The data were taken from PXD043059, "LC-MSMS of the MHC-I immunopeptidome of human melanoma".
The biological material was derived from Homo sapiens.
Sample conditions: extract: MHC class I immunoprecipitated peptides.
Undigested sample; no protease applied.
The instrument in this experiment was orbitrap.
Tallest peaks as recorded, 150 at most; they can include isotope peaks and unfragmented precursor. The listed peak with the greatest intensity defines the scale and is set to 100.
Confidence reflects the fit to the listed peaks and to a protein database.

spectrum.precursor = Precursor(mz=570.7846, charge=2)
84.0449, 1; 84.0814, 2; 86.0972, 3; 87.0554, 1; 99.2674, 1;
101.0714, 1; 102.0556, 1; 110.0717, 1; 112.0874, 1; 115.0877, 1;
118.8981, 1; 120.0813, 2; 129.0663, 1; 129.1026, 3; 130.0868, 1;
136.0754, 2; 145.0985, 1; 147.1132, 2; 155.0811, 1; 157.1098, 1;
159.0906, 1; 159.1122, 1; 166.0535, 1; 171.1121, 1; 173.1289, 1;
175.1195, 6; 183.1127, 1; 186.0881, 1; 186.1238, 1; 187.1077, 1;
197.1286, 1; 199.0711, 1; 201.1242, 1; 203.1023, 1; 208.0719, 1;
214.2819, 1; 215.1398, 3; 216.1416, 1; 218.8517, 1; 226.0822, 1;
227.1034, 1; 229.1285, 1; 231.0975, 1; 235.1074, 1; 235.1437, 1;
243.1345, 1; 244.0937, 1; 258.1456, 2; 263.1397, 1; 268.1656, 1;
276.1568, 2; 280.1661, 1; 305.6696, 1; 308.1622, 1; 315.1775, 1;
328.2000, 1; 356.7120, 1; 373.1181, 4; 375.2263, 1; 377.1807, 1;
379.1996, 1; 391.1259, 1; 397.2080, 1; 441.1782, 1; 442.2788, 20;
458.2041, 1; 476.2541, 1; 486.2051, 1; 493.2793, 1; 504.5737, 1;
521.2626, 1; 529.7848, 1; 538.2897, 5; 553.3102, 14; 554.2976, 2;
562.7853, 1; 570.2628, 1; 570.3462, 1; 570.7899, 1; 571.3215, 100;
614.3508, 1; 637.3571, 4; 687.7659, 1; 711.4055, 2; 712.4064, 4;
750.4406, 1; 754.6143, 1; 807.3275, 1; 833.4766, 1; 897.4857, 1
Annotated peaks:
m/z 84.0449: immonium E-H2O
m/z 84.0814: immonium K-NH3
m/z 86.0972: immonium L/I
m/z 87.0554: immonium N
m/z 102.0556: a1
m/z 129.1026: y1-H2O
m/z 130.0868: y1-NH3
m/z 136.0754: immonium Y
m/z 147.1132: y1
m/z 226.0822: b2-H2O
m/z 244.0937: b2
m/z 258.1456: y2-H2O
m/z 276.1568: y2
m/z 373.1181: b3-H2O
m/z 375.2263: y3
m/z 391.1259: b3
m/z 486.2051: b4-H2O
m/z 521.2626: y4-NH3
m/z 538.2897: y4
m/z 570.7899: precursor++
m/z 637.3571: y5
m/z 750.4406: y6
m/z 833.4766: y7-CH4SO
m/z 897.4857: y7
Peptide matches:
* ENM[+15.9949]IVYVEK	0.99
Chemical formula: C50H81N11O17S; Calculated monoisotopic mass: 1139.5533 Da; Cleavages seen: 7 of 8; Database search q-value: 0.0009; Protein: NAD kinase (NADK, O95544); Position in protein: 132-140; Protein's organism: Homo sapiens; Order not fixed by the main ion series: E1-N2